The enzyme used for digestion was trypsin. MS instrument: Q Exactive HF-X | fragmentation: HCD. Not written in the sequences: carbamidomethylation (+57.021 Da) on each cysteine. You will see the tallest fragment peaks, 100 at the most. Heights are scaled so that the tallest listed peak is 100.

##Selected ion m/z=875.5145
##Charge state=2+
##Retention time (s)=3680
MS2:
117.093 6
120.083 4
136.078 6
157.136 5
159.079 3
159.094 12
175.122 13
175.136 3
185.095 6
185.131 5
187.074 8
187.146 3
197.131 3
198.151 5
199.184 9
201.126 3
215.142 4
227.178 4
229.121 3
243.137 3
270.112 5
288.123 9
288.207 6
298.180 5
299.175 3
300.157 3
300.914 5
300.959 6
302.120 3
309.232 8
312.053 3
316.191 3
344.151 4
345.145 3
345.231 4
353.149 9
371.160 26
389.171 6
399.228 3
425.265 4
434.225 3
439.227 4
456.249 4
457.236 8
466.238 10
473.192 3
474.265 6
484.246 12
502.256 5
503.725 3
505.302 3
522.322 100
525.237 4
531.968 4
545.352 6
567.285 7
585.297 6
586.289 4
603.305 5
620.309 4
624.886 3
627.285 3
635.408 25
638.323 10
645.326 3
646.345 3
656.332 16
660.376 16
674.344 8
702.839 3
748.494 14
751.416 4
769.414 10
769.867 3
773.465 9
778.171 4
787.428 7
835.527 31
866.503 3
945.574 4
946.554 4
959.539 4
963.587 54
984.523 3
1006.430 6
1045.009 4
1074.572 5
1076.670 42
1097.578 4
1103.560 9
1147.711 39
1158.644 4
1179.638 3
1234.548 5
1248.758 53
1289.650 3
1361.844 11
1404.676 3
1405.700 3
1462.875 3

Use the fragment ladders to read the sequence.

Precursor m/z 875.5145 at 2+ works out to 1749.014 Da neutral mass.

From the C-terminus, the y series, with water plus one proton (19.018) as its origin:
y1 175.122: +156.104 = R
y2 288.207: +113.085 = L/I
y3 425.265: +137.058 = H
y4 522.322: +97.057 = P
y5 635.408: +113.086 = L/I
y6 748.494: +113.086 = L/I
y7 835.527: +87.033 = S
y8 963.587: +128.060 = Q
y9 1076.670: +113.083 = L/I
y10 1147.711: +71.041 = A
y11 1248.758: +101.047 = T
y12 1361.844: +113.086 = L/I
The whole peptide (MH+) lies 388.18 above the last y ion, matching an open gap

The b-ion series, read from the N-terminus, with a start of 1.007 (one proton):
b ion 187.074: +186.067 = possibly W, or A + D, or E + G
b ion 288.123: +101.049 = T
b ion 389.171: +101.048 = T
b ion 502.256: +113.085 = L/I
b ion 603.305: +101.049 = T
b ion 674.344: +71.039 = A
b ion 787.428: +113.084 = L/I

Result: {186.067}TTLTALQSLLPHLR, incomplete where a mass is shown. I and L are not distinguished.

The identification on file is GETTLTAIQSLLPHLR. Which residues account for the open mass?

186.067 Da is GE, whose residues add up to 186.064.
The whole peptide comes to 1748.978 Da, against 1749.014 measured.

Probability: 90%
Labelled peaks:
522.322,y4
963.587,y8
1248.758,y11
1076.670,y9
1147.711,y10
835.527,y7
371.160,b4-18
635.408,y5
656.332,b7-18
748.494,y6
175.122,y1
484.246,b5-18
1361.844,y12
769.414,b8-18
199.184,int LL-28
288.123,b3
773.465,y14-18(2+)
187.074,b2
674.344,b7
787.428,b8
585.297,b6-18
389.171,b4
288.207,y2
474.265,a5
185.131,int AI
298.180,int TTL-18
502.256,b5
603.305,b6
270.112,b3-18
157.136,int AI-28
946.554,y8-17
425.265,y3
227.178,int LL
215.142,int TL
945.574,y8-18
646.345,a7
866.503,precursor-18(2+)
201.126,int SL
197.131,int TL-18
316.191,int TTL
159.079,a2
624.886,y11(2+)
187.146,int TL-28